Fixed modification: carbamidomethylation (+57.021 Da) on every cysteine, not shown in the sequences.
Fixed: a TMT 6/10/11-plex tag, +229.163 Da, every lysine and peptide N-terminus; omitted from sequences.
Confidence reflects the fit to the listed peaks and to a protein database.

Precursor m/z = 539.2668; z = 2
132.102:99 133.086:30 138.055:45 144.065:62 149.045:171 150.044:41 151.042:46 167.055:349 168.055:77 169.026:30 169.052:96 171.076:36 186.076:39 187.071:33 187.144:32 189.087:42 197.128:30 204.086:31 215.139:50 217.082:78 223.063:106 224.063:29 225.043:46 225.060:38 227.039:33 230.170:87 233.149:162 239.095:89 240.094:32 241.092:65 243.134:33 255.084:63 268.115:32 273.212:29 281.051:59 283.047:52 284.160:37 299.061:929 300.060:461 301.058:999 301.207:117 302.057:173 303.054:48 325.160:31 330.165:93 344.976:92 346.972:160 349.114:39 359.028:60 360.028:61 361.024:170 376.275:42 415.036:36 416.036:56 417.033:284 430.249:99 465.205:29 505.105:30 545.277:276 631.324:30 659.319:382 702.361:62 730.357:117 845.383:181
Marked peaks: {"132.102": "y(1)+", "233.149": "y(2)+", "301.207": "b(1)+", "430.249": "b(2)+", "545.277": "b(3)+", "659.319": "b(4)+", "730.357": "b(5)+", "845.383": "b(6)+", "215.139": "y(2)-H2O+", "330.165": "y(3)-H2O+", "273.212": "a(1)+", "631.324": "a(4)+", "702.361": "a(5)+", "230.170": "intact tag"}
Ranked matches: {"AEDNADTL": "99%"}
Modified residues: only the fixed ones; Formula: C41[13C]4H73N10[15N]O19; Monoisotopic mass: 1076.5189 Da; Matched intensity: 24%; Cleavages seen: 7 of 7; Source protein: Proliferating cell nuclear antigen (PCNA, P12004); Protein positions: 92-99; Organism: Homo sapiens; Order not shown by the fragments: none

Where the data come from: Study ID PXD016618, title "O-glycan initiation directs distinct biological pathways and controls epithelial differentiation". Material from Homo sapiens was analysed. Conditions of this sample: run type: fraction series; strain: HaCaT; material: keratinocyte cell line; extract: Jacalin lectin enriched desialylated O-glycopeptides; method: TMT10plex, Orbitrap Fusion, HCD/ETD; mixed conditions: wild type, GALNT1 knockout, GALNT2 knockout, GALNT3 knockout (three clones each); fraction: high pH wash. Digestion protease: trypsin.